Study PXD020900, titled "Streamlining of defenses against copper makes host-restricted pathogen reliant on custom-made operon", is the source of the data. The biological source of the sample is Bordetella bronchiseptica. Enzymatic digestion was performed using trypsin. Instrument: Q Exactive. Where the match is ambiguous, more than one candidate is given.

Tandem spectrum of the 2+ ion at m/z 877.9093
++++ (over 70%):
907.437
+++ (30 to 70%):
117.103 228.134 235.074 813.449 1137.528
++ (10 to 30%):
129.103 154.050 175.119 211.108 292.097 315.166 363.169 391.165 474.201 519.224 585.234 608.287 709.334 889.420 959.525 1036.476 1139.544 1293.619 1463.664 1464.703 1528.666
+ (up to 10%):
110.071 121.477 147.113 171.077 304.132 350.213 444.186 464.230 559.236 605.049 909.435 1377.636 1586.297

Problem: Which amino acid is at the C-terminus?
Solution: Lysine, written K.

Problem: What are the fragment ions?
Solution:
y1-H2O: 129.103
y1: 147.113
b2-NH3: 211.108
b2: 228.134
int SM[Oxidation]: 235.074
int SM[Oxidation]G: 292.097
int M[Oxidation]GV: 304.132
b3: 315.166
int SM[Oxidation]GV: 391.165
b4-H2O: 444.186
y4: 464.230
b5: 519.224
int PTTGSD: 559.236
y6: 608.287
y7: 709.334
y9-H2O: 889.420
y9: 907.437
y10: 1036.476
y11: 1137.528
y13: 1293.619

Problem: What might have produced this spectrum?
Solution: {"VQSM[Oxidation]GVTEPTTGSDTTK": "secure"}

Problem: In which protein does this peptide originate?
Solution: Acyl-CoA dehydrogenase (L490_0365, A0ABR4R778), residues 120 to 136.

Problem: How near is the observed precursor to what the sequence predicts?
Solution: Taking 877.9093 as the calculated m/z, the error equals 0.0 ppm.

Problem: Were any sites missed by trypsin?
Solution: Missed sites: 0.

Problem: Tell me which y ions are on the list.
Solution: y1, y4, y6, y7, y9, y10, y11 and y13.